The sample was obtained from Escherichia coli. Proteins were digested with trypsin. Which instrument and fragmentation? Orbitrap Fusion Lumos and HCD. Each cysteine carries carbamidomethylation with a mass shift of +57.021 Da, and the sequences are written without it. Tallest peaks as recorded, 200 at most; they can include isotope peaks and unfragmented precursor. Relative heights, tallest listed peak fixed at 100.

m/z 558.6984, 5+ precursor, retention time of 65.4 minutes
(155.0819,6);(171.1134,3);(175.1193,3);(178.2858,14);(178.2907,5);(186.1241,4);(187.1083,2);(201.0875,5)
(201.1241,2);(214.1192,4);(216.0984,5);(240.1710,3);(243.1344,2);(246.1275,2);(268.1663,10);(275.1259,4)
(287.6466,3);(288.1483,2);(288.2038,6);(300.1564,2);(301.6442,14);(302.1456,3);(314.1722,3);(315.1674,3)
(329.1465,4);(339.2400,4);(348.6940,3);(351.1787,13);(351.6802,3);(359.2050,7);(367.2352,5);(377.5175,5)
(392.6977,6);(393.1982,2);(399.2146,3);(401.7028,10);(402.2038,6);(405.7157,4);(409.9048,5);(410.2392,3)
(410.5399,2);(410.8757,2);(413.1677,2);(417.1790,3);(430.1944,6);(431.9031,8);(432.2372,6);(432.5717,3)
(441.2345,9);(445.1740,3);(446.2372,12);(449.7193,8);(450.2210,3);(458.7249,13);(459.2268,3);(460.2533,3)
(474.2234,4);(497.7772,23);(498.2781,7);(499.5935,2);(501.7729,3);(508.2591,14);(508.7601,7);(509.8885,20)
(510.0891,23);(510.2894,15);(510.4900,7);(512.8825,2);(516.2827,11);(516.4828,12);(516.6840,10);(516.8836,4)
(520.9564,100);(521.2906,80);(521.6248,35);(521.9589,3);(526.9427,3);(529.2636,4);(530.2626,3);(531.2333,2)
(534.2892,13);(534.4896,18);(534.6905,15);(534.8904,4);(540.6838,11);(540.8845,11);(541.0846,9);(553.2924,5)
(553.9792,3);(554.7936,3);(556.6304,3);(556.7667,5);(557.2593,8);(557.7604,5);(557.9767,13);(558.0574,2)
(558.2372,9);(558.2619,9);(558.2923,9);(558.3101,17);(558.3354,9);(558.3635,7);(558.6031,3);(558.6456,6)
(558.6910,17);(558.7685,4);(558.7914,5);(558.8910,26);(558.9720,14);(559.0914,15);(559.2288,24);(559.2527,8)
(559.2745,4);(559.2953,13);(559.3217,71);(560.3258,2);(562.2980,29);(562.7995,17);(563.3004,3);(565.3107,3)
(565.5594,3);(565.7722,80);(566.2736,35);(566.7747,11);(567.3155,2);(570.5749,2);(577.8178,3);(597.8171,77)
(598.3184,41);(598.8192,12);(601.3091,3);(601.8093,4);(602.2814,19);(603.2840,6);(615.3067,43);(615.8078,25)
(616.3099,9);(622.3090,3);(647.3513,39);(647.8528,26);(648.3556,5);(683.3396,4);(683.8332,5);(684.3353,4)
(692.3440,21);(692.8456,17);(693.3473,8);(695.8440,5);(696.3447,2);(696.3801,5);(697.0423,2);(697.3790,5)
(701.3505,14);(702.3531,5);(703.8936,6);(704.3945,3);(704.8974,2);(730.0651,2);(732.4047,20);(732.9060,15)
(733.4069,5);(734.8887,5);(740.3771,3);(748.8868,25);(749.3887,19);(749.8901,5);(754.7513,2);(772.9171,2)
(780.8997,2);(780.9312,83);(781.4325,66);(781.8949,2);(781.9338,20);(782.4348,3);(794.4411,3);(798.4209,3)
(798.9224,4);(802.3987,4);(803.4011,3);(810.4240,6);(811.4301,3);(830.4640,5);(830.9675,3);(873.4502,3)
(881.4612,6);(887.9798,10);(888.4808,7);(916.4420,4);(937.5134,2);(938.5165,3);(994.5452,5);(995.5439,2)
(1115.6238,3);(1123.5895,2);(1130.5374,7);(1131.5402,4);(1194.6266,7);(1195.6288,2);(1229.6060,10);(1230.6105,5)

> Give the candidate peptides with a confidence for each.
HHGAAQVTNVDVPGLVAELANHLSPSR (99%)

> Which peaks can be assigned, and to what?
155.08 internal PG
171.11 internal GL
175.12 y1
186.12 internal NV-CO
201.09 internal AE
201.12 internal VT
214.12 internal NV
216.10 internal TN
243.13 internal EL
268.17 internal PGL
275.13 b2
300.16 internal VAE
301.64 b6(2+)
302.15 b6(2+) M+1
314.17 internal VDV
315.17 internal VTN
329.15 internal NVD
348.69 y6(2+)
351.18 b7(2+)
351.68 b7(2+) M+1
359.21 y3
367.24 internal VPGL
377.52 b11(3+)
392.70 b8-H2O(2+)
393.20 b8-H2O(2+) M+1
401.70 b8(2+)
402.20 b8(2+) M+1
405.72 y7(2+)
410.54 b12(3+)
410.88 b12(3+) M+1
430.19 internal TNVD
431.90 y12(3+)
432.24 y12(3+) M+1
432.57 y12(3+) M+2
441.23 y8(2+)
446.24 y4
449.72 b9-H2O(2+)
450.22 b9-H2O(2+) M+1
458.72 b9(2+)
459.23 b9(2+) M+1
474.22 b5
497.78 y9(2+)
498.28 y9(2+) M+1
499.59 b15(3+)
508.26 b10(2+)
508.76 b10(2+) M+1
520.96 y15(3+)
521.29 y15(3+) M+1
521.62 y15(3+) M+2
521.96 y15(3+) M+3
553.29 y10-H2O(2+)
553.98 y16(3+)
556.77 b11-H2O(2+)
562.30 y10(2+)
562.80 y10(2+) M+1
563.30 y10(2+) M+2
565.77 b11(2+)
566.27 b11(2+) M+1
566.77 b11(2+) M+2
567.32 internal PGLVAE
597.82 y11(2+)
598.32 y11(2+) M+1
598.82 y11(2+) M+2
602.28 b6
603.28 b6 M+1
615.31 b12(2+)
615.81 b12(2+) M+1
616.31 b12(2+) M+2
647.35 y12(2+)
647.85 y12(2+) M+1
648.36 y12(2+) M+2
683.34 b7-H2O
683.83 b14-NH3(2+)
684.34 b14-NH3(2+) M+1
692.34 b14(2+)
692.85 b14(2+) M+1
693.35 b14(2+) M+2
696.38 y6
697.04 y20(3+)
697.38 y20(3+) M+1
701.35 b7
702.35 b7 M+1
703.89 y13(2+)
704.39 y13(2+) M+1
704.90 y13(2+) M+2
730.07 y21(3+)
732.40 y14(2+)
732.91 y14(2+) M+1
733.41 y14(2+) M+2
740.38 b15-NH3(2+)
748.89 b15(2+)
749.39 b15(2+) M+1
749.89 b15(2+) M+2
780.93 y15(2+)
781.43 y15(2+) M+1
781.93 y15(2+) M+2
782.43 y15(2+) M+3
798.42 b16(2+)
798.92 b16(2+) M+1
802.40 b8
803.40 b8 M+1
810.42 y7
811.43 y7 M+1
830.46 y16(2+)
830.97 y16(2+) M+1
881.46 y8
887.98 y17(2+)
888.48 y17(2+) M+1
916.44 b9
937.51 y18(2+)
994.55 y9
995.54 y9 M+1
1123.59 y10
1130.54 b11
1131.54 b11 M+1
1194.63 y11
1195.63 y11 M+1
1229.61 b12
1230.61 b12 M+1

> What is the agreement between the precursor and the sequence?
A theoretical m/z of 558.6947 puts the error at +6.7 ppm.